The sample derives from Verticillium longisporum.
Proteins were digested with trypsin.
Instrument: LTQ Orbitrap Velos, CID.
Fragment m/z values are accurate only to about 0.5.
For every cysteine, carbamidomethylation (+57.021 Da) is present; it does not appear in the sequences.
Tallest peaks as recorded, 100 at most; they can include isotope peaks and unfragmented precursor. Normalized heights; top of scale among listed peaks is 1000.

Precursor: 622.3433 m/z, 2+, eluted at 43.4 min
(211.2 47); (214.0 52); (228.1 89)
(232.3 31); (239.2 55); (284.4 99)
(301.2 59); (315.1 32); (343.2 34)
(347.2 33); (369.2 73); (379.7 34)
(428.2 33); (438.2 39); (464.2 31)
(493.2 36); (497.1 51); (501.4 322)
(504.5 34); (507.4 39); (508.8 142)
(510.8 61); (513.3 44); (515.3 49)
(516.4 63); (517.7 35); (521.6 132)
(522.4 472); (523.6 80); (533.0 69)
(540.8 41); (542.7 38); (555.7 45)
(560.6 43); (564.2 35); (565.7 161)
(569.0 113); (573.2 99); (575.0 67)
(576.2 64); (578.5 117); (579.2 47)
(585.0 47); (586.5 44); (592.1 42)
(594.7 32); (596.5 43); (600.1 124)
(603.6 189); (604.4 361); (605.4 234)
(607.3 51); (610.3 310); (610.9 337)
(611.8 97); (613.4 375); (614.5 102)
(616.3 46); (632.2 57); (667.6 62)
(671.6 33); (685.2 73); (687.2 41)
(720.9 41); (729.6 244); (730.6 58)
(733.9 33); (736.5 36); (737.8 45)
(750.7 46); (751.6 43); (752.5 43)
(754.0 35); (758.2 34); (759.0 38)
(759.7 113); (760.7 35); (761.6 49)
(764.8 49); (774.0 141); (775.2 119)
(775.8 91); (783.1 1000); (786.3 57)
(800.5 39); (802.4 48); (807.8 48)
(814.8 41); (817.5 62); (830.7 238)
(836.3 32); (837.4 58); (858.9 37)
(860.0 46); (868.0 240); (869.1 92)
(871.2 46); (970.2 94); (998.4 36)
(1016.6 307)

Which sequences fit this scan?
INWTIDGAVVR
P(correct): 99%

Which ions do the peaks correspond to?
211.2: b2-NH3
228.1: b2
501.4: y5
508.8: y9^2
515.3: b4
613.4: precursor-H2O^2
729.6: y7
730.6: y7 M+1
800.5: b7
830.7: y8
1016.6: y9

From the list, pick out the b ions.
b2, b4 and b7.

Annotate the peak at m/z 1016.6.
Ion y9 is the peak at m/z 1016.6: the last 9 residues (WTIDGAVVR), charge 1+.